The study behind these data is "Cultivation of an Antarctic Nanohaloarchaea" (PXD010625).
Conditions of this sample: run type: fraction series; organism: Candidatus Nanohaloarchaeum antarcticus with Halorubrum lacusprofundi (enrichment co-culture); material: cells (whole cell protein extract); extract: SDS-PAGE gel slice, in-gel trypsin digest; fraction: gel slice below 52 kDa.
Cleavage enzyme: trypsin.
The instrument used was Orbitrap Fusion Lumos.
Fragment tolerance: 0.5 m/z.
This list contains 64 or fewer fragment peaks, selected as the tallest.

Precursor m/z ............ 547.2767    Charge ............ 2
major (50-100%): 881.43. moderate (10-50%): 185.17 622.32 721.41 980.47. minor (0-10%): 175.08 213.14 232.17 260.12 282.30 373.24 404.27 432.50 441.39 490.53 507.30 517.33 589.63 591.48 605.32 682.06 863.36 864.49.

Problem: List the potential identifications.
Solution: IVC[Carbamidomethyl]VDNFAR (very high)

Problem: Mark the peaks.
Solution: y(1) = 175.08, a(2) = 185.17, b(2) = 213.14, b(3) = 373.24, y(7)-H2O^2+ = 432.50, y(7)^2+ = 441.39, y(4) = 507.30, y(5)-NH3 = 605.32, y(5) = 622.32, y(6) = 721.41, y(7)-H2O = 863.36, y(7)-NH3 = 864.49, y(7) = 881.43, y(8) = 980.47

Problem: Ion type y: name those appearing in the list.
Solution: y1, y4, y5, y6, y7 and y8.

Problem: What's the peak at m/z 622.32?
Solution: m/z 622.32, ion y(5), the last 5 residues (DNFAR), charge 1+.

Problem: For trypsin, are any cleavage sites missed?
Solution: The peptide contains none.